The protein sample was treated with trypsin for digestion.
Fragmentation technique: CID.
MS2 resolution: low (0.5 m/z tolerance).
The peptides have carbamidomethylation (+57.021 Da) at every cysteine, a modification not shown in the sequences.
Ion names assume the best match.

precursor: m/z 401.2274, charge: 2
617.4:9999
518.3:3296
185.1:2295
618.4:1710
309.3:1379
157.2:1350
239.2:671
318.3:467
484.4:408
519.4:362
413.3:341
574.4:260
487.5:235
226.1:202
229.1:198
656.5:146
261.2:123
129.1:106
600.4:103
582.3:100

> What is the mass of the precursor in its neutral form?
Applying (m/z − 1.00728) × 2 yields 800.440 Da.

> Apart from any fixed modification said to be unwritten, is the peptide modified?
None.

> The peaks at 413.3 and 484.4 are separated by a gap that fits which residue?
Between the peaks lies a gap of 71.1, matching alanine (A), for which the residue mass is 71.0.

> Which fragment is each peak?
mz,ion
129.1,y1-18
157.2,a2
185.1,b2
261.2,y2
309.3,y6^2+
318.3,y3
413.3,b4
484.4,b5
518.3,y5
519.4,y5 iso1
600.4,y6-17
617.4,y6
618.4,y6 iso1

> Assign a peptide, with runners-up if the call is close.
ALVEAGNK
Assignment confidence: 0.99

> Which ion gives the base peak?
The ion y6 gives the peak at m/z 617.4; it corresponds to the last 6 residues (VEAGNK), charge 1+.